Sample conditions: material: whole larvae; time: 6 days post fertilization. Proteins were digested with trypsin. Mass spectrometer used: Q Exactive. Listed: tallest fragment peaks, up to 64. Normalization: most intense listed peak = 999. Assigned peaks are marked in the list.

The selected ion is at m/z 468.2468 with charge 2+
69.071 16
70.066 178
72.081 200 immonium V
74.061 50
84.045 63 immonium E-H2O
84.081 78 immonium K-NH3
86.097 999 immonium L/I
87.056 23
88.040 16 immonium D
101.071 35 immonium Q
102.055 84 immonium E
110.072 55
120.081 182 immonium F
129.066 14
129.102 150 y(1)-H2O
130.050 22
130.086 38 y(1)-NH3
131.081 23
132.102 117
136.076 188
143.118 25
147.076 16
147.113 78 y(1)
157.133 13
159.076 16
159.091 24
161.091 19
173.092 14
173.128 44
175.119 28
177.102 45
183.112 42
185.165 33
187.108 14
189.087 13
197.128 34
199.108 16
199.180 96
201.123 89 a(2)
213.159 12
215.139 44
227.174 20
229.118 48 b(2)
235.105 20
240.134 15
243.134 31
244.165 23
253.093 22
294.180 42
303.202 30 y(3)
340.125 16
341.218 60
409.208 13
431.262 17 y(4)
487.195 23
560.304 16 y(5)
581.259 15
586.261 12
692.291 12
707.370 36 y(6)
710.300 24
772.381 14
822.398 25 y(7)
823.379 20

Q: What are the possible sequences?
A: LDFEQGVK
Posterior probability: 0.99
Other contenders: -

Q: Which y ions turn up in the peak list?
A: y1, y3, y4, y5, y6 and y7.

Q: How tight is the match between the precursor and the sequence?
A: Theory gives m/z 468.2453; the error is then +3.3 ppm.

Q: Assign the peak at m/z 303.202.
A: The peak at m/z 303.202 is the ion y(3), which here means the last 3 residues (GVK), charge 1+.